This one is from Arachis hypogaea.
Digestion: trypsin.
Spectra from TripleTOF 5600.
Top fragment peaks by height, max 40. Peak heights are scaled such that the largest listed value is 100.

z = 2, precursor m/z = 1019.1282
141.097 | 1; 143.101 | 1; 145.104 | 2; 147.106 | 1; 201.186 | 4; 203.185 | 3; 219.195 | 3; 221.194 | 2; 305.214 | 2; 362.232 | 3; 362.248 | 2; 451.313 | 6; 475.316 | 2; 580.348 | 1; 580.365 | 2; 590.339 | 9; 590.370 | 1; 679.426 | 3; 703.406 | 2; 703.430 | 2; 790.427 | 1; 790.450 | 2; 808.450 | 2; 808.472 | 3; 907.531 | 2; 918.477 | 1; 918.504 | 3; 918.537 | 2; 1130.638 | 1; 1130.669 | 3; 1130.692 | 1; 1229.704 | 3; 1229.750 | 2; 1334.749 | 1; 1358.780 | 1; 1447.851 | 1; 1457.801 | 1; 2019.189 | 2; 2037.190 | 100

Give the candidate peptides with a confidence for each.
[iTRAQ8plex]-GLDLSQVLVEVEK[iTRAQ8plex]
Probability: 99%

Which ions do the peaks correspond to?
  451.313 y1
  580.365 y2
  679.426 y3
  808.472 y4
  907.531 y5
  1447.851 y10
  362.232 b1
  475.316 b2
  590.339 b3
  703.430 b4
  790.450 b5
  918.504 b6
  1130.669 b8
  1229.750 b9
  1358.780 b10
  2037.190 precursor
  305.214 intact tag

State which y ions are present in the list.
y1, y2, y3, y4, y5 and y10.